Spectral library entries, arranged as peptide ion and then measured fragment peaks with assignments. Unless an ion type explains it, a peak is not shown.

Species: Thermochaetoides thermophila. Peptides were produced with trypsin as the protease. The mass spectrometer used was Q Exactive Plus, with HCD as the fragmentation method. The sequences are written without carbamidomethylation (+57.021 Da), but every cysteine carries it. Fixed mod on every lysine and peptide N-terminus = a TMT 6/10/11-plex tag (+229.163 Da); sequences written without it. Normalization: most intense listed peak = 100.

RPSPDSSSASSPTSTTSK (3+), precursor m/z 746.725
• 157.096	7 (int PS-28)
• 171.113	15 (int PT-28)
• 185.092	8 (int PS)
• 199.107	11 (int PT)
• 230.170	40 (whole tag)
• 376.276	39 (y1)
• 386.271	12 (b1)
• 391.722	48 (b5^2)
• 463.308	57 (y2)
• 475.773	21 (y7^2)
• 513.262	10 (b8-18^2)
• 522.270	43 (b8^2)
• 548.782	18 (b9-18^2)
• 557.788	51 (b9^2)
• 564.356	69 (y3)
• 592.301	33 (b10-18^2)
• 601.305	53 (b10^2)
• 635.817	39 (b11-18^2)
• 644.821	43 (b11^2)
• 665.404	57 (y4)
• 684.347	7 (b12-18^2)
• 734.869	8 (b13-18^2)
• 735.372	10 (b13-18^2 iso1)
• 740.721	9 (prec-18^3)
• 741.056	18 (prec-17^3)
• 743.870	13 (b13^2)
• 744.373	21 (b13^2 iso1)
• 752.436	100 (y5)
• 778.385	6 (b14-18^2)
• 778.885	8 (b14-18^2 iso1)
• 782.436	22 (b5)
• 853.482	56 (y6)
• 932.533	8 (y7-18)
• 950.538	92 (y7)
• 1037.566	14 (y8)
• 1086.568	12 (a9)
• 1114.567	14 (b9)
• 1124.597	11 (y9)
• 1173.607	15 (a10)
• 1183.590	6 (b10-18)
• 1184.599	7 (b10-18 iso1)
• 1201.597	16 (b10)
• 1260.638	41 (a11)
• 1270.619	13 (b11-18)
• 1288.635	37 (b11)
Probability: 0.99

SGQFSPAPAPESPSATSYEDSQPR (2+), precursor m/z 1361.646
• 169.097	9 (int PA)
• 175.118	9 (y1)
• 227.102	8 (int PE)
• 230.170	37 (whole tag)
• 255.145	22 (y2-17)
• 266.151	7 (int PAP)
• 272.171	15 (y2)
• 314.135	11 (int PES)
• 317.202	12 (b1)
• 374.223	15 (b2)
• 474.286	24 (a3)
• 487.262	95 (y4)
• 502.282	64 (b3)
• 602.289	20 (y5)
• 621.355	43 (a4)
• 649.351	70 (b4)
• 708.390	37 (a5)
• 718.372	22 (b5-18)
• 736.383	100 (b5)
• 825.866	11 (y15^2)
• 876.479	39 (a7)
• 904.472	76 (b7)
• 981.430	15 (y8)
• 1044.567	30 (a9)
• 1072.561	45 (b9)
• 1082.480	9 (y9)
• 1240.534	10 (y11)
• 1298.656	8 (b11)
• 1337.593	37 (y12)
• 1352.633	9 (prec-18^2)
• 1424.622	16 (y13)
• 1650.710	22 (y15)
• 1818.808	10 (y17)
Probability: 0.99

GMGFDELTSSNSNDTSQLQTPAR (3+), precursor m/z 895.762
• 120.081	13 (imm F)
• 175.119	31 (y1)
• 230.170	42 (whole tag)
• 326.182	8 (y3-17)
• 343.209	50 (y3)
• 418.231	10 (b2)
• 444.256	35 (y4)
• 475.254	10 (b3)
• 572.318	24 (y5)
• 622.322	18 (b4)
• 685.402	27 (y6)
• 737.350	58 (b5)
• 813.462	13 (y7)
• 838.395	19 (a6)
• 866.393	100 (b6)
• 900.488	27 (y8)
• 951.481	13 (a7)
• 979.476	45 (b7)
• 1001.539	27 (y9)
• 1062.518	9 (b8-18)
• 1080.524	22 (b8)
• 1098.555	7 (y10-18)
• 1116.571	15 (y10)
• 1167.554	13 (b9)
• 1230.609	12 (y11)
• 1236.587	9 (b10-18)
• 1254.580	7 (b10)
• 1317.638	10 (y12)
Probability: 0.99